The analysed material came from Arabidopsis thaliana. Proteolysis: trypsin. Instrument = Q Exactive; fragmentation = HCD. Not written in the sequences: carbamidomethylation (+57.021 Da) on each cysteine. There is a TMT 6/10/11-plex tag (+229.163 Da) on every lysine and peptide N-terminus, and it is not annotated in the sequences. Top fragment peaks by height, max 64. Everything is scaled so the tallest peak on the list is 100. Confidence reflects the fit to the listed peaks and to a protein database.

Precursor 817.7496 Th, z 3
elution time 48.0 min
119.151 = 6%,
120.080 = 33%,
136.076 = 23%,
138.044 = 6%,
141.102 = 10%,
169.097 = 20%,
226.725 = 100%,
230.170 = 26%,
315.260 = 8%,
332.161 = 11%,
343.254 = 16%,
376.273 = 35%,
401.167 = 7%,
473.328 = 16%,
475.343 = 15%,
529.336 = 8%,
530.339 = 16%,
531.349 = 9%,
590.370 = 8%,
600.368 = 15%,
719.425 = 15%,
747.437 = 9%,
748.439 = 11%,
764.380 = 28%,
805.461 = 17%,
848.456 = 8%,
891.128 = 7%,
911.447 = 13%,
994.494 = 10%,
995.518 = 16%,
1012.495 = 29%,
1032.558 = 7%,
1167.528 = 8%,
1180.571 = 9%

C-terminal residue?
Lysine, symbol K.

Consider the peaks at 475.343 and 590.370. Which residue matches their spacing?
The spacing comes out at 115.027. That corresponds to aspartate (D), residue mass 115.027.

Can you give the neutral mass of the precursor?
It comes to 2450.227 Da, via (m/z − 1.00728) × 3.

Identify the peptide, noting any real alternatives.
FGGGTDFTPAYIFEEDVK [99%]

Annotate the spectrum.
y1+	376.273
immonium F	120.080
b8+	1012.495
b6+	764.380
cleaved tag	230.170
immonium Y	136.076
int(PA)	169.097
y6+	995.518
y2+	475.343
y4+	719.425
b7+	911.447
int(PAY)	332.161
b8-H2O+	994.494
int(PA-CO)	141.102
b10+	1180.571
y3+	590.370
y5+	848.456

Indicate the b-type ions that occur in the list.
b6, b7, b8 and b10.